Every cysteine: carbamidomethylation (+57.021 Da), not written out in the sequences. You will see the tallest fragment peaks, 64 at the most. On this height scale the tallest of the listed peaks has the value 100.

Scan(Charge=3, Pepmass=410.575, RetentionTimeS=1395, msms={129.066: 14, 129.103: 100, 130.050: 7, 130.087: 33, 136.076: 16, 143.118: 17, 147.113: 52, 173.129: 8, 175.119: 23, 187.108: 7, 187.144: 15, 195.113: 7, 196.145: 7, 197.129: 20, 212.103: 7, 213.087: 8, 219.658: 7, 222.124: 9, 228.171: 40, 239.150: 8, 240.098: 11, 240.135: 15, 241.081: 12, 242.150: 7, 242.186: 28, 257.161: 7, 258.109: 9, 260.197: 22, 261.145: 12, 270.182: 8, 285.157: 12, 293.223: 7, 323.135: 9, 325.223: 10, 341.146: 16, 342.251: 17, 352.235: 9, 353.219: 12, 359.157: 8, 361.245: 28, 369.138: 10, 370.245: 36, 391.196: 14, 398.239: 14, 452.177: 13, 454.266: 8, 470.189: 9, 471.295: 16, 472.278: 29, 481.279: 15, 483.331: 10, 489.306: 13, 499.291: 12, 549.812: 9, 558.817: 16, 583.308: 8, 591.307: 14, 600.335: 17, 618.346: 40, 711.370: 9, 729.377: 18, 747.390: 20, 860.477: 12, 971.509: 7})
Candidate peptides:
1) LKQIEEQTIK | 0.99
PTMs: none
Formula: C54H96N14O18
Calculated monoisotopic mass: 1228.7027 Da
Matched intensity: 60%
Backbone bonds with an ion: 9 of 9
Source protein: Radixin (RDX, P35241)
Position in protein: 351-360
Species: Homo sapiens
Observed mass: 1228.703 Da
Explained peaks:
129.103: y(1)-H2O
130.087: y(1)-NH3
147.113: y(1)
240.098: int. EQ-H2O
242.150: int. QI
242.186: b(2)
257.161: int. KQ
258.109: int. EQ
260.197: y(2)
341.146: int. EQT-H2O
342.251: a(3)
352.235: b(3)-H2O
353.219: b(3)-NH3
359.157: int. EQT
361.245: y(3)
370.245: b(3)
471.295: y(4)-H2O
472.278: y(4)-NH3
483.331: b(4)
489.306: y(4)
499.291: int. KQIE
549.812: y(9)-H2O^2+
558.817: y(9)^2+
600.335: y(5)-H2O
618.346: y(5)
729.377: y(6)-H2O
747.390: y(6)
860.477: y(7)
971.509: y(8)-NH3

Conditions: The biological source of the sample is Homo sapiens. Recorded for this sample: material: lens fiber cells; extract: urea-insoluble fraction. Proteins were cut into peptides with trypsin. Acquisition details: instrument Q Exactive, fragmentation HCD.